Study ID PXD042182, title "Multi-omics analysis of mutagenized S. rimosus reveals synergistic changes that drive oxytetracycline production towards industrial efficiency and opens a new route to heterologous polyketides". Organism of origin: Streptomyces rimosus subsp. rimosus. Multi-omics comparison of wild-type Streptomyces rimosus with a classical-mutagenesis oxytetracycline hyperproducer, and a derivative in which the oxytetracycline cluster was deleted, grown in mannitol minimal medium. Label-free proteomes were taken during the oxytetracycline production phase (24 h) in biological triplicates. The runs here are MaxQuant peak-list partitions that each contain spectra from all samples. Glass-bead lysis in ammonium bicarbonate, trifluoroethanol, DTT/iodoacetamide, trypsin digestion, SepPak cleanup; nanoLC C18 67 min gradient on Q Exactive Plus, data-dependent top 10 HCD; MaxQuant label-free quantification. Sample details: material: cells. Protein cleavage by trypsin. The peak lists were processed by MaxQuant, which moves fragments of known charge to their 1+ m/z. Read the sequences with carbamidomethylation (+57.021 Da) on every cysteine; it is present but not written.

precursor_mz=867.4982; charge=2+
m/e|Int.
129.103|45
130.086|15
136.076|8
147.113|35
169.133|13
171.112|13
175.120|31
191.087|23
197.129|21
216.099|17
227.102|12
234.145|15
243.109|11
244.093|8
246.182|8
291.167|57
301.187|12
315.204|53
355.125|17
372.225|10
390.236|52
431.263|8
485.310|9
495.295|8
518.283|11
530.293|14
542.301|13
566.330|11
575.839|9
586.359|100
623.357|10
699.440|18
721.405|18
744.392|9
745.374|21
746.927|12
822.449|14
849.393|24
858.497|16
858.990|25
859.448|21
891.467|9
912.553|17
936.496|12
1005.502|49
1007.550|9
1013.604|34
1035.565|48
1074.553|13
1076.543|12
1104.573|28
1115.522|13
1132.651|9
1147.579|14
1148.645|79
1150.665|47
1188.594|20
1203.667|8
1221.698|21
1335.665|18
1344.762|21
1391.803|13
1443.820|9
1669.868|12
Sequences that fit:
  LGATGLAHTNVLPVVGSK [high]
Mods: none | Molecular formula: C77H132N22O23 | Share of listed intensity explained: 63% | Cleavages seen: 15 of 17 | Protein match: LL-diaminopimelate aminotransferase (dapL2, A0ABY3Z430) | Measured neutral mass: 1732.982 Da
Identified fragments:
| m/z | ion |
|---|---|
| 129.103 | y_1-H2O |
| 130.086 | y_1-NH3 |
| 147.113 | y_1 |
| 169.133 | internal-PV-CO |
| 171.112 | b_2 |
| 197.129 | internal-PV |
| 216.099 | internal-TN |
| 234.145 | y_2 |
| 291.167 | y_3 |
| 372.225 | y_4-H2O |
| 390.236 | y_4 |
| 495.295 | b_6-H2O |
| 518.283 | b_11++ |
| 566.330 | b_7-H2O |
| 575.839 | y_11++ |
| 586.359 | y_6 |
| 623.357 | b_13++ |
| 699.440 | y_7 |
| 721.405 | b_8 |
| 746.927 | y_15++ |
| 822.449 | b_9 |
| 858.497 | precursor-H2O++ |
| 858.990 | precursor-NH3++ |
| 912.553 | y_9 |
| 936.496 | b_10 |
| 1013.604 | y_10 |
| 1035.565 | b_11 |
| 1132.651 | y_11-H2O |
| 1148.645 | b_12 |
| 1150.665 | y_11 |
| 1221.698 | y_12 |
| 1344.762 | b_14 |
| 1391.803 | y_14 |
| 1443.820 | b_15 |